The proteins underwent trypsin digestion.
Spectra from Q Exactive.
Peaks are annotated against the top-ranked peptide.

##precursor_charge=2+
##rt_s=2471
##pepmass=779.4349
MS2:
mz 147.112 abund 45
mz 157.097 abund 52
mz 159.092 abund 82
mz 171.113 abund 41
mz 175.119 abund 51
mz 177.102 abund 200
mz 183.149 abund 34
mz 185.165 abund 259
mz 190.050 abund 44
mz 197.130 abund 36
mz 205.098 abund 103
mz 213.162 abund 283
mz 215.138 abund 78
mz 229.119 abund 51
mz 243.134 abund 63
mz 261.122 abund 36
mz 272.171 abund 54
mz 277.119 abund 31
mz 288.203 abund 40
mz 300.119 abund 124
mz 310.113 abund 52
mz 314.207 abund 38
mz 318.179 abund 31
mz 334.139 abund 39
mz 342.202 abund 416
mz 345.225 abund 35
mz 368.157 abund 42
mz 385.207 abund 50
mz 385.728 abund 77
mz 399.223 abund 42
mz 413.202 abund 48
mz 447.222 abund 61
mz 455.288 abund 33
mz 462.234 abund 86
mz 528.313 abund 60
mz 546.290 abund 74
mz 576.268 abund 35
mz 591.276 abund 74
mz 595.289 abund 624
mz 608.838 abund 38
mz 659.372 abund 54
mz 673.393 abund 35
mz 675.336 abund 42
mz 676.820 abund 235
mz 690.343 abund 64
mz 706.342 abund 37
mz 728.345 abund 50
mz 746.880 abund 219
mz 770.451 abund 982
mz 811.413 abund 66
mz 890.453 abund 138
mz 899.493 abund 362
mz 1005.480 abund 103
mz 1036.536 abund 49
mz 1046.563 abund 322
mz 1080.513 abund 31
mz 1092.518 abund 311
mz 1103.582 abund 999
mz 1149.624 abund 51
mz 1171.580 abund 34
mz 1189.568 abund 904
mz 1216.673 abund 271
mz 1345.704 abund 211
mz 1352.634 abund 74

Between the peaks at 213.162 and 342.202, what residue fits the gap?
Here the gap is 129.040, a match for glutamate (E) with its residue mass of 129.043.

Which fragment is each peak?
171.113 internal-IG, 175.119 y(1), 177.102 internal-GF-CO, 185.165 a(2), 205.098 internal-GF, 213.162 b(2), 215.138 internal-EI-CO, 229.119 internal-VE, 243.134 internal-EI, 277.119 internal-FE, 314.207 a(3), 318.179 internal-IGF, 334.139 internal-GFE, 342.202 b(3), 345.225 y(3), 385.728 y(8)²⁺, 399.223 internal-VEIG, 447.222 internal-EIGF, 455.288 b(4), 608.838 y(12)²⁺, 659.372 b(6), 673.393 y(7), 770.451 y(8), 899.493 y(9), 1046.563 y(10), 1103.582 y(11), 1216.673 y(12), 1345.704 y(13)

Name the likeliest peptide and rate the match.
IVEIGFEPSAAVVAR - 99%

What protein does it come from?
(thale cress) hypothetical protein (At1g51580, A0A178WDD2), residues 349 to 363 (not unique: other genes encoding it, 2).

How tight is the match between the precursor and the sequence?
Taking 779.4354 as the calculated m/z, the error equals -0.6 ppm.

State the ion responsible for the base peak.
For m/z 1103.582, the assignment is y(11): the last 11 residues (GFEPSAAVVAR), charge 1+.